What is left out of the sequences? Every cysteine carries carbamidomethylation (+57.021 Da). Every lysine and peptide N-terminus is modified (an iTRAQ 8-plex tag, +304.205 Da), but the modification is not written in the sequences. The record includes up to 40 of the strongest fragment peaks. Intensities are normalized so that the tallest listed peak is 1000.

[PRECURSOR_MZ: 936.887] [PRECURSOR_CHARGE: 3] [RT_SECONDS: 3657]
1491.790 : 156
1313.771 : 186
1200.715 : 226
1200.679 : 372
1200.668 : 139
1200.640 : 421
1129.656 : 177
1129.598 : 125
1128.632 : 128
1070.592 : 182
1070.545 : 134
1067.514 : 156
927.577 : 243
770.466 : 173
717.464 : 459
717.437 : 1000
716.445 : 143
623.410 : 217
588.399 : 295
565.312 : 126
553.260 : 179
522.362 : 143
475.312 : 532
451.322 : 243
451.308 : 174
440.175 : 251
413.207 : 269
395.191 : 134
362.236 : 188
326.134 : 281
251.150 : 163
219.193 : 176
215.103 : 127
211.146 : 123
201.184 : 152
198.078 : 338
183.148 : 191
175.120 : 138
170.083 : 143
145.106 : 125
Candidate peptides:
- GIIEPISDAIVNLVNADFTAK (0.99)
Share of listed intensity explained: 48%
Cleavages seen: 13 of 20
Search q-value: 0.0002
Protein: D-3-phosphoglycerate dehydrogenase (Ahy_B04g068939, A0A444ZB77)
Neutral mass: 2807.639 Da
Ion assignments: y1 = 451.32, y2 = 522.36, y3 = 623.41, y4 = 770.47, y7 = 1070.59, b1 = 362.24, b2 = 475.31, b3 = 588.40, b4 = 717.44, b6 = 927.58, b8 = 1129.66, b9 = 1200.68, b10 = 1313.77, int PI = 211.15, int PISD = 413.21

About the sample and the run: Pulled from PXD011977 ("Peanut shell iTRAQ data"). The sample was sourced from Arachis hypogaea. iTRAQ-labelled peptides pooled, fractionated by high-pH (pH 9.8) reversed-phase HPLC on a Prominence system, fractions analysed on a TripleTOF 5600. Experimental condition: run type: fraction series; material: shell; extract: high-pH reversed-phase peptide fraction; itraq channels: mixed treatment conditions. Digest: trypsin. What were the spectra measured on? TripleTOF 5600.